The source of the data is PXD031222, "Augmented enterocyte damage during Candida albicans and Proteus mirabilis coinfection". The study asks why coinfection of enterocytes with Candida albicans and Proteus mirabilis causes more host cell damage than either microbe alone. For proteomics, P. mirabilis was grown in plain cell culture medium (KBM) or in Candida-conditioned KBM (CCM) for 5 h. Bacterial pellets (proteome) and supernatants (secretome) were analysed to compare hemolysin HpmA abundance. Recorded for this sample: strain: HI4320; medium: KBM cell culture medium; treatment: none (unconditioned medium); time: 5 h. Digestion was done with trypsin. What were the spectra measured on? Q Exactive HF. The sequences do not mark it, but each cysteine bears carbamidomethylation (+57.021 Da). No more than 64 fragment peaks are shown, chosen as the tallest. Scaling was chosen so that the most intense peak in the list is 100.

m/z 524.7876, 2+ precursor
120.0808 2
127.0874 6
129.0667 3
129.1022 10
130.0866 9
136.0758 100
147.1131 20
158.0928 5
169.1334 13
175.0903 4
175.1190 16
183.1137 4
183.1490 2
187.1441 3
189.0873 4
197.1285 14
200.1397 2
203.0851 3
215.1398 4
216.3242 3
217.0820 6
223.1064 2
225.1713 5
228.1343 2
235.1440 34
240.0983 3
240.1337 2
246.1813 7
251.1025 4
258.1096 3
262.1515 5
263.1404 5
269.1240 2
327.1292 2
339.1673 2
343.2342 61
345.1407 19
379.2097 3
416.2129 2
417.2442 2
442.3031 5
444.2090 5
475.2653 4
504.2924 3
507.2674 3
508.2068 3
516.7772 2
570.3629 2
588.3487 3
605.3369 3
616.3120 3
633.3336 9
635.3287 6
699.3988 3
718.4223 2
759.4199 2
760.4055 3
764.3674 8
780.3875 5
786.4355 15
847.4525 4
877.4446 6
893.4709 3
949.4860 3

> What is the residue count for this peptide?
9 residues in total.

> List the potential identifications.
VYSEQVPVK
P(correct): 99%

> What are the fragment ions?
129.10 y1-H2O, 130.09 y1-NH3, 136.08 Y immonium, 147.11 y1, 169.13 internal-VP-CO, 189.09 internal-SE-CO, 197.13 internal-VP, 200.14 internal-QV-CO, 217.08 internal-SE, 223.11 internal-YS-CO, 228.13 internal-QV, 235.14 a2, 240.10 internal-EQ-H2O, 246.18 y2, 251.10 internal-YS, 258.11 internal-EQ, 263.14 b2, 327.13 internal-SEQ-H2O, 343.23 y3, 345.14 internal-SEQ, 442.30 y4, 444.21 internal-SEQV, 508.21 internal-YSEQ, 570.36 y5, 699.40 y6, 786.44 y7
Likely interfering peptide: RLAYEIER, charge 2, m/z 525.29; its peaks: 175.12 y1, 417.24 y3, 504.29 b4, 633.33 b5, 780.39 y6, 893.47 y7